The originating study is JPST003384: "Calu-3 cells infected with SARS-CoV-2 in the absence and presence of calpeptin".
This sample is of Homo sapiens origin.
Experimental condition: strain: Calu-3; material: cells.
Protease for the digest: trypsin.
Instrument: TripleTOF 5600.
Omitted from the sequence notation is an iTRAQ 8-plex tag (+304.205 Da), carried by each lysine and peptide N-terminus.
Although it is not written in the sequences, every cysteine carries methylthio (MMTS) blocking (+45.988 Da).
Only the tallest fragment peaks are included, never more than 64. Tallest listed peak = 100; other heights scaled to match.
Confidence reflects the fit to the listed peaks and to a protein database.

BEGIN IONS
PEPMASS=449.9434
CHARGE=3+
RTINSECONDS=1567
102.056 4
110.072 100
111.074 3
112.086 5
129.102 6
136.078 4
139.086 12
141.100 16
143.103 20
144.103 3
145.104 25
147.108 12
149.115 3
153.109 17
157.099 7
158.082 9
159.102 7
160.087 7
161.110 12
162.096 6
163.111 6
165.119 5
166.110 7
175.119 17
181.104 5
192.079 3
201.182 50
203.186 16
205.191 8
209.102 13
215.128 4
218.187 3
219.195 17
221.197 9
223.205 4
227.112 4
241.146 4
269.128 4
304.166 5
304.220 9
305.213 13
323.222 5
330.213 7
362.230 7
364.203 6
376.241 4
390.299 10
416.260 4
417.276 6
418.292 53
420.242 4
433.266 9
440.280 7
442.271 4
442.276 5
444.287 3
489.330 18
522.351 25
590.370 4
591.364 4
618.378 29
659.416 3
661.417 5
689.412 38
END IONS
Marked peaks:
522.35,y_2
659.42,y_3
330.21,y_3^2
418.29,b_1
489.33,b_2
618.38,b_3
689.41,b_4
390.30,a_1
590.37,a_3
661.42,a_4
102.06,imm(E)
110.07,imm(H)
305.21,cleaved tag
111.07,imm(H) M+1
Peptide matches:
* LAEAHAK | 0.85
Elemental formula: C46[13C]14H102N16[15N]2O16 | Calculated mass: 1346.8132 Da | Intensity explained: 42% | Protein match: DNA replication licensing factor MCM4 (MCM4, P33991)